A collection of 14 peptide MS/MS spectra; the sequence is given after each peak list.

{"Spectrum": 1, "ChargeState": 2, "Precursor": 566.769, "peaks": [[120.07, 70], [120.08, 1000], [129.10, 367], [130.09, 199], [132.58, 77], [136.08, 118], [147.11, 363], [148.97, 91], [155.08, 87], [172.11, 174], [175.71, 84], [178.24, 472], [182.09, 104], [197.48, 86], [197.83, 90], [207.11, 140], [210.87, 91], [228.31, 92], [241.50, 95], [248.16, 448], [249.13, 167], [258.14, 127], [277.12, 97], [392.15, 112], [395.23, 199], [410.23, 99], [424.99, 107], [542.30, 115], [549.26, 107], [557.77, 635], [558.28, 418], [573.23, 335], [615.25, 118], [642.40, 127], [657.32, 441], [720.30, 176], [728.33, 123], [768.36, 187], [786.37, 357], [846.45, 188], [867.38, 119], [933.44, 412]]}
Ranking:
#1 QAFEDFFTK	99%
Modified residues: none; Explained intensity: 62%; Backbone bonds with an ion: 7 of 8; Neutral mass: 1131.523 Da
Fragment matches:
120.08: immonium F
557.77: parent-H2O^2
248.16: y2
657.32: y5
933.44: y7
129.10: y1-H2O
147.11: y1
786.37: y6
573.23: b5-H2O
130.09: y1-NH3
395.23: y3
768.36: y6-H2O
720.30: b6-H2O
172.11: a2
542.30: y4
182.09: b2-H2O
277.12: int. FE

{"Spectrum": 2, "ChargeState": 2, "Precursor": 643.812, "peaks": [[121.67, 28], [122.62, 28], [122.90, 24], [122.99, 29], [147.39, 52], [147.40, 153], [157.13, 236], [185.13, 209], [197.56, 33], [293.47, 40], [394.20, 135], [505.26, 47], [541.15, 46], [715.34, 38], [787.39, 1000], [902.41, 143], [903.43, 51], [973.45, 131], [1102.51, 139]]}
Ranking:
#1 ALEADPNAVC[Carbamidomethyl]AR	90%
Modified residues: carbamidomethylation on C10; Explained intensity: 80%; Backbone bonds with an ion: 5 of 11; Neutral mass: 1285.609 Da
Fragment matches:
787.39: y7
157.13: a2
185.13: b2
902.41: y8
1102.51: y10
394.20: y7^2
973.45: y9
505.26: y4

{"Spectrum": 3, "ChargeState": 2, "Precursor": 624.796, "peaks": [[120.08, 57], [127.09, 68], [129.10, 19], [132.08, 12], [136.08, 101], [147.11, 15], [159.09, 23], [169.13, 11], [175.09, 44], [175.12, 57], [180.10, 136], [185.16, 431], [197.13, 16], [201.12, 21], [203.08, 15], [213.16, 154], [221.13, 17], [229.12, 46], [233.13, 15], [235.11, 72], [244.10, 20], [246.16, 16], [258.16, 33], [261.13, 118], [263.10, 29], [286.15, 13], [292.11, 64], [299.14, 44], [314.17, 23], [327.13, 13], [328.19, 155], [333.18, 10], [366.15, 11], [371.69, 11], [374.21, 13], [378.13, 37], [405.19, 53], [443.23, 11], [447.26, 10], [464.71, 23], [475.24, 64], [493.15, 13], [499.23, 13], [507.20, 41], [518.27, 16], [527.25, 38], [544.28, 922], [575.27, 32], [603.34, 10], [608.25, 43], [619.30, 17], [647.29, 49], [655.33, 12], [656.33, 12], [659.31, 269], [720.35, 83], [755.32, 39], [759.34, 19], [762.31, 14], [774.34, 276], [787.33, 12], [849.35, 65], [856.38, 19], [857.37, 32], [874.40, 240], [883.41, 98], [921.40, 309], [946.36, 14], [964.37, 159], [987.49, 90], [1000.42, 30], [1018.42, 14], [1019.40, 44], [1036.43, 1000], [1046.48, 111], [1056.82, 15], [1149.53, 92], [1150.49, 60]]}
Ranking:
#1 VLDFDDPNSAR	99%
Modified residues: none; Explained intensity: 64%; Backbone bonds with an ion: 8 of 10; Neutral mass: 1247.577 Da
Fragment matches:
1036.43: y9
544.28: y5
185.16: a2
921.40: y8
774.34: y7
659.31: y6
328.19: b3
213.16: b2
1149.53: y10
235.11: int. DF-CO
120.08: immonium F
175.12: y1
229.12: int. LD
1019.40: y9-NH3
527.25: y5-NH3
378.13: int. DFD
575.27: y10^2
263.10: int. DF
201.12: int. LD-CO
246.16: y2
1018.42: y9-H2O
327.13: int. DPN

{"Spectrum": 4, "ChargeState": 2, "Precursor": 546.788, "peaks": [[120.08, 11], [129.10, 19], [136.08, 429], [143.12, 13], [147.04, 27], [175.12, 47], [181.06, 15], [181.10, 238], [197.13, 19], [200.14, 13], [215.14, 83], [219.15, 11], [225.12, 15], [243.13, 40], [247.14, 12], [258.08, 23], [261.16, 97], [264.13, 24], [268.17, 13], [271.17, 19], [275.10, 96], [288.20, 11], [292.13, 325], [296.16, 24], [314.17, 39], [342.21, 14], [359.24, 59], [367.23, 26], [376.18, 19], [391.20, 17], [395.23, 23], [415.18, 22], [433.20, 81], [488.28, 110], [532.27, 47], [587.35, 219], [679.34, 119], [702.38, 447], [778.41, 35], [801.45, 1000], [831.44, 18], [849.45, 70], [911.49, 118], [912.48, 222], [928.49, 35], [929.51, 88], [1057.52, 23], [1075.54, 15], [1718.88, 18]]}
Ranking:
#1 YQVDVEALR	99%
Modified residues: none; Explained intensity: 73%; Backbone bonds with an ion: 8 of 8; Neutral mass: 1091.561 Da
Fragment matches:
801.45: y7
702.38: y6
136.08: immonium Y
292.13: b2
912.48: y8-NH3
587.35: y5
911.49: y8-H2O
488.28: y4
275.10: b2-NH3
929.51: y8
359.24: y3
175.12: y1
314.17: int. VDV
264.13: a2
415.18: int. DVEA
271.17: y2-NH3
391.20: b3
342.21: y3-NH3
288.20: y2

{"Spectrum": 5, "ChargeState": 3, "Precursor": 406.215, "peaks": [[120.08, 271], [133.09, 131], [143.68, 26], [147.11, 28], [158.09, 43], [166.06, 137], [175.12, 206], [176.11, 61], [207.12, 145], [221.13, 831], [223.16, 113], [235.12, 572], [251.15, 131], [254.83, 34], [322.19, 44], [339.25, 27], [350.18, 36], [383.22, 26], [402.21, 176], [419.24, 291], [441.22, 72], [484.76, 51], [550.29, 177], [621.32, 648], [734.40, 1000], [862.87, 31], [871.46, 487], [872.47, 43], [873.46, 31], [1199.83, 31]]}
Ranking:
#1 TFPHLAMPFR	99%
Modified residues: none; Explained intensity: 88%; Backbone bonds with an ion: 8 of 9; Neutral mass: 1215.623 Da
Fragment matches:
734.40: y6
221.13: a2
621.32: y5
235.12: int. PH
871.46: y7
419.24: y3
120.08: immonium F
175.12: y1
550.29: y4
402.21: y3-NH3
207.12: int. PH-CO
251.15: int. HL
223.16: int. HL-CO
484.76: y8^2
322.19: y2
158.09: y1-NH3

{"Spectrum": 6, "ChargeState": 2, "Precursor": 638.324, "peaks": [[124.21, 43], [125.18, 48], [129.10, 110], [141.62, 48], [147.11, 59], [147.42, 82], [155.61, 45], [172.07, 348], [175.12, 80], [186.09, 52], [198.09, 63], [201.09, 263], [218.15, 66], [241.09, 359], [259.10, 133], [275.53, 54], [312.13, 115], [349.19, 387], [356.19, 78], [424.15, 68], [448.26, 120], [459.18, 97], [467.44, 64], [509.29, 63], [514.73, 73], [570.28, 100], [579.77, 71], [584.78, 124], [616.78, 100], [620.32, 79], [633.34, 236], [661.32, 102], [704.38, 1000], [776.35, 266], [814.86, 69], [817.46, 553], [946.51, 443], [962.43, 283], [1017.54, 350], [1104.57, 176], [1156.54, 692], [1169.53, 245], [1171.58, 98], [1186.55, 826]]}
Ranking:
#1 NGSAEIANAVMAK	99%
Modified residues: none; Explained intensity: 57%; Backbone bonds with an ion: 10 of 12; Neutral mass: 1274.633 Da
Fragment matches:
704.38: y7
817.46: y8
946.51: y9
349.19: y3
241.09: b3-H2O
1017.54: y10
172.07: b2
201.09: int. AE
633.34: y6
1104.57: y11
259.10: b3
448.26: y4
312.13: b4-H2O
129.10: y1-H2O
459.18: b5
356.19: int. ANAV
218.15: y2
147.11: y1
186.09: int. AN

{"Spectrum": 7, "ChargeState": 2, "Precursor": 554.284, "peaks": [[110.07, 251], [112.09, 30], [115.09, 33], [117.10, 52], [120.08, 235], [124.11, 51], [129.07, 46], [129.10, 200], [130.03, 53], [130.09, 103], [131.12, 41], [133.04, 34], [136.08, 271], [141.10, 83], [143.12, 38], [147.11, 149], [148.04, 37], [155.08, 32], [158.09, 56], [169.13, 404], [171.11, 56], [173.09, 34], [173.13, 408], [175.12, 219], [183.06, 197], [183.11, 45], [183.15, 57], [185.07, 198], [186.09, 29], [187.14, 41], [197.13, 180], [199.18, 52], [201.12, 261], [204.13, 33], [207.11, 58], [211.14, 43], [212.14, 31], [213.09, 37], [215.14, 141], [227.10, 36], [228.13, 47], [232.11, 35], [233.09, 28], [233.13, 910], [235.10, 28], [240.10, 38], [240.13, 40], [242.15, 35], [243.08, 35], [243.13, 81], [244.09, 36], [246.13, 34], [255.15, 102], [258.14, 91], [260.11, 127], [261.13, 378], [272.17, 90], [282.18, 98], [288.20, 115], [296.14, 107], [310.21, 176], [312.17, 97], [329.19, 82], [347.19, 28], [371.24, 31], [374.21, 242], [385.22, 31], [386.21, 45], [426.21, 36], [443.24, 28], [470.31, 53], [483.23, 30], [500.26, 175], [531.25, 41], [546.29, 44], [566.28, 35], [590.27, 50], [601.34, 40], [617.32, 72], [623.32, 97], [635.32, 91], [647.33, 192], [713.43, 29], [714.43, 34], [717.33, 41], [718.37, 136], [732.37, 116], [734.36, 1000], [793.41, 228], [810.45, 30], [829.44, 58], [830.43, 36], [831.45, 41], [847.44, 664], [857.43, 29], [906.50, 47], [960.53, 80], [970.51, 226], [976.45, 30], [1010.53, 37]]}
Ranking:
#1 M[Oxidation]LISFGNGPR	99%
Modified residues: oxidation on M1; Explained intensity: 50%; Backbone bonds with an ion: 8 of 9; Neutral mass: 1106.553 Da
Fragment matches:
734.36: y7
233.13: a2
847.44: y8
173.13: int. IS-CO
261.13: b2
201.12: int. IS
374.21: b3
120.08: immonium F
175.12: y1
647.33: y6
197.13: b2-CH4SO
310.21: b3-CH4SO
500.26: y5
255.15: y2-NH3
312.17: y3-NH3
272.17: y2
960.53: y9
158.09: y1-NH3
183.11: int. IS-H2O
717.33: y7-NH3
426.21: y4-NH3
155.08: int. GP
112.09: immonium R-NH3
483.23: y5-NH3
443.24: y4

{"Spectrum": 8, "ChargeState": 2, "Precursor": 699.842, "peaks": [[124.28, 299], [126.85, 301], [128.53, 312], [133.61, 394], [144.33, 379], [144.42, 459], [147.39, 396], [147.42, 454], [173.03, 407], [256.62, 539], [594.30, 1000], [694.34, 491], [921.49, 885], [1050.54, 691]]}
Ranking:
#1 NPHEVQPAYSTR	90%
Modified residues: none; Explained intensity: 44%; Backbone bonds with an ion: 4 of 11; Neutral mass: 1397.669 Da
Fragment matches:
594.30: y10^2
921.49: y8
1050.54: y9
694.34: y6

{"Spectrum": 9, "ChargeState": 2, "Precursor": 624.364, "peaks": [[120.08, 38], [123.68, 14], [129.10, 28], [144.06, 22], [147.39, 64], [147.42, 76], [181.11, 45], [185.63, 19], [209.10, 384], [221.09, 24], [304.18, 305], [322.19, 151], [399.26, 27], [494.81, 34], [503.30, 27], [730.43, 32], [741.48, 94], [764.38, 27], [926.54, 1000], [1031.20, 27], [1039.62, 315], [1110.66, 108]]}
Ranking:
#1 HALPVGAVAGVTR	90%
Modified residues: none; Explained intensity: 83%; Backbone bonds with an ion: 5 of 12; Neutral mass: 1246.713 Da
Fragment matches:
926.54: y10
209.10: b2
1039.62: y11
304.18: b3-H2O
322.19: b3
1110.66: y12
181.11: a2
730.43: y8
503.30: y5

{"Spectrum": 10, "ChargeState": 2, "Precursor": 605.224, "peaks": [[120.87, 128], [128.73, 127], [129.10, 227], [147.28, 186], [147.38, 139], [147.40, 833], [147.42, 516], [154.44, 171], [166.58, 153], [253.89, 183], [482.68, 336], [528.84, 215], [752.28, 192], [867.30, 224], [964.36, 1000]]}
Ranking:
#1 MNPDMDDDEK	90%
Modified residues: none; Explained intensity: 43%; Backbone bonds with an ion: 3 of 9; Neutral mass: 1208.433 Da
Fragment matches:
964.36: y8
482.68: y8^2
129.10: y1-H2O
867.30: y7
752.28: y6

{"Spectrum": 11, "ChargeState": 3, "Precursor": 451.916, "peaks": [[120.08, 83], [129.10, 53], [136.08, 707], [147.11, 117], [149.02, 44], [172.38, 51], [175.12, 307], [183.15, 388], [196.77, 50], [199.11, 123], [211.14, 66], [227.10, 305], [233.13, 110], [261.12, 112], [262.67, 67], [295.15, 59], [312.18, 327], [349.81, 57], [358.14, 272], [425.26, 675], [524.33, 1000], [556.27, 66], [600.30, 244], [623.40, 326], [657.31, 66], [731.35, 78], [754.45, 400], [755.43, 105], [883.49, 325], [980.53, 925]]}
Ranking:
#1 YPLPEMVVIHR	99%
Modified residues: none; Explained intensity: 91%; Backbone bonds with an ion: 9 of 10; Neutral mass: 1352.726 Da
Fragment matches:
524.33: y4
980.53: y8
136.08: immonium Y
425.26: y3
754.45: y6
183.15: int. PL-CO
312.18: y2
623.40: y5
883.49: y7
175.12: y1
227.10: int. PE
358.14: int. PEM
600.30: b5
199.11: int. PE-CO
261.12: b2
233.13: a2
731.35: b6
262.67: y4^2
211.14: int. PL
295.15: y2-NH3

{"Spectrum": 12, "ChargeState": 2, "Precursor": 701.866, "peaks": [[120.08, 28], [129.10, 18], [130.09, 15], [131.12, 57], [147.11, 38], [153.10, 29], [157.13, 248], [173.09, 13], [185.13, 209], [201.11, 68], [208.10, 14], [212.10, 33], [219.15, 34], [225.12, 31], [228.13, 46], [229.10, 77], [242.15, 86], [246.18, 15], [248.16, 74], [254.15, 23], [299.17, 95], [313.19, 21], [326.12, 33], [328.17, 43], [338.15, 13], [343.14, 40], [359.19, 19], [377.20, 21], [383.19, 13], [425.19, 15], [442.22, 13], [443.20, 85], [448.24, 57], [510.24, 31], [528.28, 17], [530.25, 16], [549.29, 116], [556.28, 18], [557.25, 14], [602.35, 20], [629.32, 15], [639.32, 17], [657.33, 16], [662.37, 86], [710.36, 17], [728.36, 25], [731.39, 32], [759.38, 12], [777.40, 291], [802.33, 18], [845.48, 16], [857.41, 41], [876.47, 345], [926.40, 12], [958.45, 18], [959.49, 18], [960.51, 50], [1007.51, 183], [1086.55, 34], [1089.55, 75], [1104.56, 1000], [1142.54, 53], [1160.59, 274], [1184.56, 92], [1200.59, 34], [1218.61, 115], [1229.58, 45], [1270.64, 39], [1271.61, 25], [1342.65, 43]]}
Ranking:
#1 ALNPMVDITAETK	99%
Modified residues: none; Explained intensity: 71%; Backbone bonds with an ion: 11 of 12; Neutral mass: 1401.717 Da
Fragment matches:
1104.56: y10
876.47: y8
777.40: y7
157.13: a2
185.13: b2
1007.51: y9
549.29: y5
1218.61: y11
299.17: b3
662.37: y6
443.20: int. PMVD
229.10: int. PM
248.16: y2
201.11: int. PM-CO
448.24: y4
228.13: int. LN
328.17: int. PMV
343.14: int. NPM
147.11: y1
1200.59: y11-H2O
1086.55: y10-H2O
212.10: int. NP
510.24: b5-NH3
377.20: y3
359.19: y3-H2O
556.28: int. PMVDI
129.10: y1-H2O
657.33: int. PMVDIT
130.09: y1-NH3
173.09: int. TA
759.38: y7-H2O

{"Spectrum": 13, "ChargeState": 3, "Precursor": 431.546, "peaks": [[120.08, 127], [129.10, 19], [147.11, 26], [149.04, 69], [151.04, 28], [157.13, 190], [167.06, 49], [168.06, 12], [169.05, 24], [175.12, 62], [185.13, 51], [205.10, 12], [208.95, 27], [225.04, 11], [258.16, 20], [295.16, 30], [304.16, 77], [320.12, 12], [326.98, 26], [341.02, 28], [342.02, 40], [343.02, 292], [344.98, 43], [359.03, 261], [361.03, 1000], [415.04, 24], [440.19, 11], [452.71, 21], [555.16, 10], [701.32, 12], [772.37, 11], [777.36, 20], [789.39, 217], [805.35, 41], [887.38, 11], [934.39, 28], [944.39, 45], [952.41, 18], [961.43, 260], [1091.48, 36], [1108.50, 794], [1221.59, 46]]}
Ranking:
#1 ALFGDAEREER	99%
Modified residues: none; Explained intensity: 48%; Backbone bonds with an ion: 8 of 10; Neutral mass: 1291.616 Da
Fragment matches:
1108.50: y9
961.43: y8
789.39: y6
157.13: a2
120.08: immonium F
304.16: y2
175.12: y1
185.13: b2
1221.59: y10
1091.48: y9-NH3
295.16: y4^2
452.71: y7^2
701.32: y5-NH3
205.10: int. FG
320.12: int. FGD
772.37: y6-NH3
887.38: y7-NH3

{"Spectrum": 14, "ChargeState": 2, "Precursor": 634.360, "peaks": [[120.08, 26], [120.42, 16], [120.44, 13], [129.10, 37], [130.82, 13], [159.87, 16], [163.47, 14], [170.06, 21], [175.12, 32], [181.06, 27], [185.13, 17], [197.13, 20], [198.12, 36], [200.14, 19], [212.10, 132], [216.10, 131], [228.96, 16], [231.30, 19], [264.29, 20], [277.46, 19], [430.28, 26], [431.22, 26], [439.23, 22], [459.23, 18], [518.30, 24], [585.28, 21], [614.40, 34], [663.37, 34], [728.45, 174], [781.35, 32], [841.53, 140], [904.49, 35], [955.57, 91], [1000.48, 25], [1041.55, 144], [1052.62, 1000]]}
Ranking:
#1 SQPNINAILAAR	99%
Modified residues: none; Explained intensity: 73%; Backbone bonds with an ion: 7 of 11; Neutral mass: 1266.705 Da
Fragment matches:
1052.62: y10
728.45: y7
841.53: y8
212.10: int. PN
216.10: b2
955.57: y9
614.40: y6
175.12: y1
430.28: y4
518.30: y10-NH3^2
439.23: int. PNIN
185.13: int. AI

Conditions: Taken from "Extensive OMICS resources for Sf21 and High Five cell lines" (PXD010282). Species listed for the study: Spodoptera frugiperda and Trichoplusia ni. The protease here was trypsin. Multiply charged fragments may be listed at their singly charged m/z, since the data were charge-deconvoluted.